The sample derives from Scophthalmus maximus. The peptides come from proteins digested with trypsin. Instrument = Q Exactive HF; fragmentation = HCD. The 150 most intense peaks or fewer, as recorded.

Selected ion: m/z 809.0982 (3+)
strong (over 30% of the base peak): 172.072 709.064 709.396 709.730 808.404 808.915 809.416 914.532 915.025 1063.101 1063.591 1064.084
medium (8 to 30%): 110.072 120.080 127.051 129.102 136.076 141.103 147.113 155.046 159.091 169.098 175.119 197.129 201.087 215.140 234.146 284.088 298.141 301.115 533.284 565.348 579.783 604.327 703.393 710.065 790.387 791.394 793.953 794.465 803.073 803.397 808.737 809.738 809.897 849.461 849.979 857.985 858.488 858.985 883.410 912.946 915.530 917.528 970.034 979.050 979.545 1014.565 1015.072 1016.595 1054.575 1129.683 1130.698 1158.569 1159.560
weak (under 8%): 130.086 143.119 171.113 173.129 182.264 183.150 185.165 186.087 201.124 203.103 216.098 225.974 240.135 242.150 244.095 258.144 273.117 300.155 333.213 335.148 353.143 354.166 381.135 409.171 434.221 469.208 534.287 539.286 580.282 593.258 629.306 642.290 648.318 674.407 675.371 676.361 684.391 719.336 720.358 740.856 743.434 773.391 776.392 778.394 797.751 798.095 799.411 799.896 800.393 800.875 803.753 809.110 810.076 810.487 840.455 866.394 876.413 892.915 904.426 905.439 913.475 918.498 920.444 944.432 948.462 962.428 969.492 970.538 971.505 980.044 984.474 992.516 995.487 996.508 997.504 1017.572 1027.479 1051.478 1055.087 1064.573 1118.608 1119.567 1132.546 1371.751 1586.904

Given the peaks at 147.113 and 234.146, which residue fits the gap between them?
Measured gap 87.033 versus residue mass 87.032: a match to serine (S).

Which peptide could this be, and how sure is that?
  GNEPAELQTNEIIVDKVELVSK [0.99]

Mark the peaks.
147.113 y1
234.146 y2
333.213 y3
674.407 y6
917.528 y8
1016.595 y9
1129.683 y10
565.348 y10^2
743.434 y13^2
1586.904 y14
793.953 y14^2
857.985 y15^2
914.532 y16^2
979.050 y17^2
1014.565 y18^2
1063.101 y19^2
709.064 y19^3
172.072 b2
301.115 b3
469.208 b5
129.102 y1-H2O
130.086 y1-NH3
215.140 y4-NH3^2
849.461 y15-NH3^2
970.034 y17-H2O^2
1054.575 y19-NH3^2
1118.608 y20-H2O^2
155.046 b2-NH3
284.088 b3-NH3
273.117 a3
298.141 EPA internal
539.286 PAELQ internal
709.396 y19^3 M+1
709.730 y19^3 M+2
710.065 y19^3 M+3
858.488 y15^2 M+1
858.985 y15^2 M+2
970.538 y17-H2O^2 M+1
979.545 y17^2 M+1
980.044 y17^2 M+2
1015.072 y18^2 M+1